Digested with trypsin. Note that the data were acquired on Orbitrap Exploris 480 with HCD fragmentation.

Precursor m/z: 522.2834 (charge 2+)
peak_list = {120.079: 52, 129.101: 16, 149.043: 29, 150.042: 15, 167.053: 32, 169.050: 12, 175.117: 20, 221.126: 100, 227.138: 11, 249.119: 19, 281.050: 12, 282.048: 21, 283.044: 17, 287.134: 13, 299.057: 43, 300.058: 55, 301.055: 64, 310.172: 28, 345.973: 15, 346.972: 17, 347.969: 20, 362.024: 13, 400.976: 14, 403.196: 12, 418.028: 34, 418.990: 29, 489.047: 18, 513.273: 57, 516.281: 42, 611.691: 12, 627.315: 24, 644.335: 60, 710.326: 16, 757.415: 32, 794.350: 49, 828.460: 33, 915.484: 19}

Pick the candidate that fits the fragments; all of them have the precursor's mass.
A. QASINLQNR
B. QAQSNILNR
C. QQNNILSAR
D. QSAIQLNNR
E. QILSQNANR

Final answer: D, QSAIQLNNR.

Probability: 99%
Ions assigned:
mz,ion
175.117,y1
287.134,b3
403.196,y3
513.273,prec-H2O²⁺
516.281,y4
627.315,y5-NH3
644.335,y5
757.415,y6
828.460,y7
915.484,y8